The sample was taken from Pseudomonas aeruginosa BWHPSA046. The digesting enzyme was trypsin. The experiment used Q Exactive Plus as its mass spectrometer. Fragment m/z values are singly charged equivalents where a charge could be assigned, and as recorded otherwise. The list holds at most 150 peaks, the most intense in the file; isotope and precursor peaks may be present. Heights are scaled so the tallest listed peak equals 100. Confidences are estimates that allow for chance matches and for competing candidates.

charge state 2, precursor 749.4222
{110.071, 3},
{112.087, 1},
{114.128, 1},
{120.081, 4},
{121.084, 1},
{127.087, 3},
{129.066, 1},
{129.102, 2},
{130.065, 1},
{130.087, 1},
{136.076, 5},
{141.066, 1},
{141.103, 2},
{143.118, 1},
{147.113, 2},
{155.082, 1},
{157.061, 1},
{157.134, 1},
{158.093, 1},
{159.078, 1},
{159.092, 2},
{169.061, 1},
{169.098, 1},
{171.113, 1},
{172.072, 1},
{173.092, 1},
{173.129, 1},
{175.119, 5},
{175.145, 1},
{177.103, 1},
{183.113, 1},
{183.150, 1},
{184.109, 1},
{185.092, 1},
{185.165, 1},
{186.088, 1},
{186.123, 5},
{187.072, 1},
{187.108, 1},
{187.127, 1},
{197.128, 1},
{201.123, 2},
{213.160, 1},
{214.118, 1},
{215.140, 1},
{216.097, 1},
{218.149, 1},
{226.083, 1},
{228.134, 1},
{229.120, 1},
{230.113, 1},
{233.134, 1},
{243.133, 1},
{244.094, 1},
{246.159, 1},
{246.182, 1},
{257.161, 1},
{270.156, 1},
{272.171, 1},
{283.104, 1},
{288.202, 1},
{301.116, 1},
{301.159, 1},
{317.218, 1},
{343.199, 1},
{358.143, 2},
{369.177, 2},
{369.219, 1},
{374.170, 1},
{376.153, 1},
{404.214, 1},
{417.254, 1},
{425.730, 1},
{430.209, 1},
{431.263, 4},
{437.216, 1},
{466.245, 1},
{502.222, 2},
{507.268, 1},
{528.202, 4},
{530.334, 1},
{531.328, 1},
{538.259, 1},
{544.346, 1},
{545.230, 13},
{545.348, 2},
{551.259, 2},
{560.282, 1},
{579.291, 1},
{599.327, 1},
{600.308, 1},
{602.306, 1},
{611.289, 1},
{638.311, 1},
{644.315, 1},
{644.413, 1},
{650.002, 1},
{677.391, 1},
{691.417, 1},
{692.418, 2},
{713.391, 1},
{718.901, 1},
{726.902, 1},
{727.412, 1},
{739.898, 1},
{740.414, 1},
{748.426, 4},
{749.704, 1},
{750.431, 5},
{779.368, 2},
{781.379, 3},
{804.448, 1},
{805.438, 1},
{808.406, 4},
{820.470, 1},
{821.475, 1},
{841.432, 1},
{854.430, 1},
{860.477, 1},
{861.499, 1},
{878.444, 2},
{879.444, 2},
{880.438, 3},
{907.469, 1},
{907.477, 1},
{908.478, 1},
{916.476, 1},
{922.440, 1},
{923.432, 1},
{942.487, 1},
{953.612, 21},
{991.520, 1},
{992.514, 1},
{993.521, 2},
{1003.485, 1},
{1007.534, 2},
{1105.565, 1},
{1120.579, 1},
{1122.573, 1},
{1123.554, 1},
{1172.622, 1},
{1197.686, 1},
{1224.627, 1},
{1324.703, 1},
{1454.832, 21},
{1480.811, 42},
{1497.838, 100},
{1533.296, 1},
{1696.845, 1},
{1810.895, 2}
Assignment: (carb)-TREDPIVIVSAVR
P(correct): 0.25
Fragment matches: precursor (1497.838), y9 (953.612), b4 (545.230), y1 (175.119), b4-NH3 (528.202), b6-H2O^2 (369.177), precursor-H2O^2 (740.414), b7 (854.430), y2-NH3 (257.161), y1-NH3 (158.093), b3 (430.209), y12^2 (677.391), y11 (1197.686), b2 (301.159), y5 (531.328), y6 (644.413), immonium R-NH3 (112.087)